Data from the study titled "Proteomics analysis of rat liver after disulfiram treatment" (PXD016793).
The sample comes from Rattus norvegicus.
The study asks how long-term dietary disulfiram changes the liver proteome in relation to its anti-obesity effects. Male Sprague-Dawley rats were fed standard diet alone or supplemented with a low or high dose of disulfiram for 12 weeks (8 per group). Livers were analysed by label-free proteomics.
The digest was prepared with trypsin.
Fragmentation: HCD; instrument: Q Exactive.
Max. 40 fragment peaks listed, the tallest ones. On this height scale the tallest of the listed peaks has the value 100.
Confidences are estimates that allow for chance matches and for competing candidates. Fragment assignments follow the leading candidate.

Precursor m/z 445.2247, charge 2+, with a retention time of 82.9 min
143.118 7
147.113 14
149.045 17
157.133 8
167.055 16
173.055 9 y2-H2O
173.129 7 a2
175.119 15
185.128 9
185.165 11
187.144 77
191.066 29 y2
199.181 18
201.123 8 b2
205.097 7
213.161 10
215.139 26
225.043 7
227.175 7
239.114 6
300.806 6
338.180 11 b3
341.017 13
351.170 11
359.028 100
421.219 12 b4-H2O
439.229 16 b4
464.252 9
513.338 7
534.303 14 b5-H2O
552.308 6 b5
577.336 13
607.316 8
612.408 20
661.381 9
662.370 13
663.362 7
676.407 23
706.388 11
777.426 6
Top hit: SIHTLFGD 0.85 or SLHTLFGD 0.10
Modifications: none
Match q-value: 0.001
Measured neutral mass: 888.435 Da
Specificity: one end was not made by the enzyme
Order not shown by the fragments: S1-I2, G7-D8